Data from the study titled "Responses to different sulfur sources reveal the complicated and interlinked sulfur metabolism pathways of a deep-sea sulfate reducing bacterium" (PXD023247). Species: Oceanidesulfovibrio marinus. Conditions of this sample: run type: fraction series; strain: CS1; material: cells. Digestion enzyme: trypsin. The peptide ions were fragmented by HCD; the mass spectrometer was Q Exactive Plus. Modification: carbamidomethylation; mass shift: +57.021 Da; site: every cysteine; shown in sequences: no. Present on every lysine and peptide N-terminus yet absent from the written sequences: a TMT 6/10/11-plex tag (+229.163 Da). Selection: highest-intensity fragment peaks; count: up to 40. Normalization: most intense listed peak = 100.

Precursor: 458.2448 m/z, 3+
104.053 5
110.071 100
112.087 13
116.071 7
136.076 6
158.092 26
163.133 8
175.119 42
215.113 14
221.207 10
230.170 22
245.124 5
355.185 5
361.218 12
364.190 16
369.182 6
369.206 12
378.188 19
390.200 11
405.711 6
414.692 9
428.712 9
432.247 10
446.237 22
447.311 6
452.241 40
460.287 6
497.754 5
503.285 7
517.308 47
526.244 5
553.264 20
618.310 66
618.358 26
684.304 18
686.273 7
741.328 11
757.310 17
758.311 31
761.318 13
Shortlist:
1. MAADHTGVVSR, 99%
PTMs: only the fixed ones
Formula: C54[13C]4H98N17[15N]O18S
Bond coverage: 8 of 10
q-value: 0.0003
Source protein: Alkyl hydroperoxide reductase C (DQK91_12665, A0A6P1ZEE0)
Location: 118-128
Species: Oceanidesulfovibrio marinus
Stretches of unproven order: M1-A2, V9-S10
Explained peaks:
175.12 → y1
361.22 → y3
460.29 → y4
517.31 → y5
618.36 → y6
432.25 → b2
503.29 → b3
618.31 → b4
378.19 → b5++
428.71 → b6++
158.09 → y1-NH3
245.12 → y2-NH3
369.21 → y7-H2O++
369.18 → b5-H2O++
497.75 → b8-H2O++
452.24 → p-H2O+++
104.05 → immonium M
110.07 → immonium H
112.09 → immonium R-NH3
230.17 → cleaved tag